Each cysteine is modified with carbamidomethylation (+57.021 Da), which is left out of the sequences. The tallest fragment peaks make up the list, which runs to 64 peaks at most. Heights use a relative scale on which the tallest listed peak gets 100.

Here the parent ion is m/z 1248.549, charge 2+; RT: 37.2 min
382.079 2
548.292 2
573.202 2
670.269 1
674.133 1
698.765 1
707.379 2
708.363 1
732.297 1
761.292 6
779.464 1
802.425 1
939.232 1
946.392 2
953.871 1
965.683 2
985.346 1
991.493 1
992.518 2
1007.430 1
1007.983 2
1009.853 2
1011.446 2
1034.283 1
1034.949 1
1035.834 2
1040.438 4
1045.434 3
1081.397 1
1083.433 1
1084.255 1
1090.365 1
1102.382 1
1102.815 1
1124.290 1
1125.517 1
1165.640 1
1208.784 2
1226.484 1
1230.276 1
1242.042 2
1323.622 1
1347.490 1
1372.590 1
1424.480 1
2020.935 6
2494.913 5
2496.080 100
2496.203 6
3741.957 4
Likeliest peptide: SCNNPPPSSVPPGDECPGLGSNTR (weak)
Precursor neutral mass: 2495.083 Da
Peak identities:
382.079 2 ?
548.292 2 ?
573.202 2 b5
670.269 1 b6
674.133 1 ?
698.765 1 ?
707.379 2 ?
708.363 1 ?
732.297 1 ?
761.292 6 ?
779.464 1 ?
802.425 1 ?
939.232 1 ?
946.392 2 ?
953.871 1 ?
965.683 2 ?
985.346 1 ?
991.493 1 ?
992.518 2 ?
1007.430 1 ?
1007.983 2 ?
1009.853 2 ?
1011.446 2 ?
1034.283 1 ?
1034.949 1 ?
1035.834 2 ?
1040.438 4 b10
1045.434 3 ?
1081.397 1 ?
1083.433 1 ?
1084.255 1 ?
1090.365 1 ?
1102.382 1 ?
1102.815 1 ?
1124.290 1 ?
1125.517 1 ?
1165.640 1 ?
1208.784 2 ?
1226.484 1 ?
1230.276 1 ?
1242.042 2 ?
1323.622 1 ?
1347.490 1 ?
1372.590 1 ?
1424.480 1 ?
2020.935 6 y20
2494.913 5 ?
2496.080 100 precursor
2496.203 6 ?
3741.957 4 ?

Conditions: The proteins were cleaved with trypsin. Measured on timsTOF Pro.